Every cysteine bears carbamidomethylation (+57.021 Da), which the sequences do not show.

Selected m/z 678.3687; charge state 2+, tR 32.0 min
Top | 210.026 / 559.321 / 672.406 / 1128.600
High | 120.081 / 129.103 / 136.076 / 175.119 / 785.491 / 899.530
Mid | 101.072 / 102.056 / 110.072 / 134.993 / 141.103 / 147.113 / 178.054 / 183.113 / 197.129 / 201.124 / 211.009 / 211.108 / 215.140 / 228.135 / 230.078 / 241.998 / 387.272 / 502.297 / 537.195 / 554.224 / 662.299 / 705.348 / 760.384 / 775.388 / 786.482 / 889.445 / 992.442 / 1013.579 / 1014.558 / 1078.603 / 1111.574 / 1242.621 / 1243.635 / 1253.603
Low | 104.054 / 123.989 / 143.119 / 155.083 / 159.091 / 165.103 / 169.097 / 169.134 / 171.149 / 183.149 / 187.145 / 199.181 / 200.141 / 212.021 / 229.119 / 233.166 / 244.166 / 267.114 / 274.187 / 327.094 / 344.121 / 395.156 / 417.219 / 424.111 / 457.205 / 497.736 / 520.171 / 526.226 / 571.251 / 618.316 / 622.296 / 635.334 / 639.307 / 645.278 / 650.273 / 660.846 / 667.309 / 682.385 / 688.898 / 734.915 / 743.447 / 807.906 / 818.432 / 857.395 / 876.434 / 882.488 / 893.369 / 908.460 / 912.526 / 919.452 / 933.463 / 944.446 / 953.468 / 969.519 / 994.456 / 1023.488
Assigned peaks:
| m/z | ion |
|---|---|
| 175.12 | y1 |
| 274.19 | y2 |
| 387.27 | y3 |
| 502.30 | y4 |
| 559.32 | y5 |
| 672.41 | y6 |
| 785.49 | y7 |
| 899.53 | y8 |
| 1013.58 | y9 |
| 1128.60 | y10 |
| 228.14 | b2 |
| 457.21 | b4 |
| 571.25 | b5 |
| 1111.57 | y10-NH3 |
| 211.11 | b2-NH3 |
| 554.22 | b5-NH3 |
| 667.31 | b6-NH3 |
| 200.14 | a2 |
| 201.12 | internal DL-CO |
| 229.12 | internal DL |
| 230.08 | internal ND |
| 344.12 | internal NDN |
Peptide: LNDNNLLGDLVR
Assignment confidence: 99%
Formula: C57H98N18O20; Theoretical neutral mass: 1354.7205 Da; Precursor mass error: +1.7 ppm; Share of listed intensity explained: 47%; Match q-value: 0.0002; Species: Acanthamoeba castellanii; Measured neutral mass: 1354.723 Da

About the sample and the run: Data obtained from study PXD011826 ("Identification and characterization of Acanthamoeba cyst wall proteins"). Derived from Acanthamoeba castellanii str. Neff. The sample: strain: Neff; material: purified mature cyst walls. Proteolysis was carried out with trypsin.